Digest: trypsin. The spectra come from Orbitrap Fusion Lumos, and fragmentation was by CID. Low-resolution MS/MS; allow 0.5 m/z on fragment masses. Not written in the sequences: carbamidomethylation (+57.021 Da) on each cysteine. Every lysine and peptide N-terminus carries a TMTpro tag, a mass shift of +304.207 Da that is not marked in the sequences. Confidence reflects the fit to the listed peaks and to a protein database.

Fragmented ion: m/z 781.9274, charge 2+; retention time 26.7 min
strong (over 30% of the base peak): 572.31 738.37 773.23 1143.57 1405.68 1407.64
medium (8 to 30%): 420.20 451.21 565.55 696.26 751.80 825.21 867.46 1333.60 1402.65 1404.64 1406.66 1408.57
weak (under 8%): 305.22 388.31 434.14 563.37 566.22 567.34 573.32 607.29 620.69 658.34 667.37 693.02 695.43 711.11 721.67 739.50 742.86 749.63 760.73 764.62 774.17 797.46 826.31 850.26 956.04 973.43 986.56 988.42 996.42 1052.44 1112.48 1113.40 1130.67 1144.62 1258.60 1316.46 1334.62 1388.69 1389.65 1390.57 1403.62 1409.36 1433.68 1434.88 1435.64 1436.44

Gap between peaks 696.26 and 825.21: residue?
The distance between the peaks is 128.95, which fits the residue mass of glutamate (E), 129.04.

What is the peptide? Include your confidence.
DFEEMRK
Probability: 0.98

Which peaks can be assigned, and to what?
420.20	b1
451.21	y1
572.31	y6^2
607.29	y2
696.26	b3
738.37	y3
739.50	y3 iso1
773.23	precursor-H2O^2
825.21	b4
826.31	b4 iso1
867.46	y4
996.42	y5
1112.48	b6
1113.40	b6 iso1
1143.57	y6
1144.62	y6 iso1

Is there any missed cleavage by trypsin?
1 altogether: after R6.

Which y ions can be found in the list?
y1, y2, y3, y4, y5 and y6.

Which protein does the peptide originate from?
Cytochrome c oxidase subunit 6C (COX6C, P09669), residues 61 to 67.